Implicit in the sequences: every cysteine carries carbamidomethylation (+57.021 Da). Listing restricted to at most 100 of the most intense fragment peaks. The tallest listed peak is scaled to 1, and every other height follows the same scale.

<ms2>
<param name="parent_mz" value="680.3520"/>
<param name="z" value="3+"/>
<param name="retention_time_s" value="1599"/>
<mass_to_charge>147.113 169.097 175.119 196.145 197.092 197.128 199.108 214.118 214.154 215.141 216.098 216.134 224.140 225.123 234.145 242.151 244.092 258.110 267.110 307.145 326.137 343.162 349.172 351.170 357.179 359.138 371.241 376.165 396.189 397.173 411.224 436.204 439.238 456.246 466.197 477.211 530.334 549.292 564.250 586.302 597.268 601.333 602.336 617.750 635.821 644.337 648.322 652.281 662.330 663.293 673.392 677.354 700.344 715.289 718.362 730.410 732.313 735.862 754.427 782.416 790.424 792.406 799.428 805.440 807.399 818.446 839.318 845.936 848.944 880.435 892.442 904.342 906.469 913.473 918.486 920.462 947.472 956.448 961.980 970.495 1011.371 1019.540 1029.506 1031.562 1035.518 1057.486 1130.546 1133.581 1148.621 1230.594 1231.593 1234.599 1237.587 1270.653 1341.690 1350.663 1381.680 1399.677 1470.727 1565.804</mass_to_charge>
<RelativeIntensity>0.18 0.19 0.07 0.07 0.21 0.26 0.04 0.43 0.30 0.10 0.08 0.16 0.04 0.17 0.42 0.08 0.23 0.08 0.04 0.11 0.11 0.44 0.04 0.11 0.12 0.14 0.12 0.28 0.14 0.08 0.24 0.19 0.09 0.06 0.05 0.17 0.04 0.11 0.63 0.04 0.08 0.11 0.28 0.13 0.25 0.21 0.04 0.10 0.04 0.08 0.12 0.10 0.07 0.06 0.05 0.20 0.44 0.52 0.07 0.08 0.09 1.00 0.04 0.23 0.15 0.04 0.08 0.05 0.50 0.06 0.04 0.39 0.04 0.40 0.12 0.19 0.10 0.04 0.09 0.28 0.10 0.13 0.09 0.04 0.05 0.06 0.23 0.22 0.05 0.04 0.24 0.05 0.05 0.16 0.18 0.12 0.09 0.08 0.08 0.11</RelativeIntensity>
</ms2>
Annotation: 147.113: y1; 197.092: b2-NH3; 214.118: b2; 214.154: internal QI-CO; 216.098: internal NE-CO; 216.134: y2-H2O; 234.145: y2; 242.151: internal QI; 244.092: internal NE; 267.110: internal EH; 326.137: b3-NH3; 343.162: b3; 349.172: y3; 357.179: internal NEI; 436.204: y4; 456.246: b4; 549.292: y5; 635.821: y11 2+; 677.354: y6; 700.344: y12 2+; 735.862: y13 2+; 792.406: y14 2+; 805.440: y7; 845.936: b15 2+; 848.944: y15 2+; 906.469: b8; 913.473: y16 2+; 920.462: y8; 961.980: y17-NH3 2+; 970.495: y17 2+; 1019.540: y9; 1133.581: y10; 1234.599: b11; 1270.653: y11; 1381.680: y12-H2O; 1399.677: y12; 1470.727: y13; 1565.804: y14-H2O
Proposed sequence: VNEILAEHNVDKQISDSK [99%]
Chemical formula: C86H143N25O32
Calculated monoisotopic mass: 2038.0331 Da
Error: +0.5 ppm
Intensity explained: 50%
Protein: 2-oxoglutarate reductase (SMACR_04507, A0A8S8ZX46)
Position in protein: 411-428
Stretches of unproven order: none

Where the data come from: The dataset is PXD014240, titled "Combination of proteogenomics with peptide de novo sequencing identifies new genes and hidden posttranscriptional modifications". The sample originates from Sordaria macrospora. Sample details: strain: R19027 (wild type); genotype: wild type; genome: PRJNA391581; material: mycelium; time: 7 days; medium: BMM liquid medium; method: trypsin digestion, pH 8. The protease here was trypsin.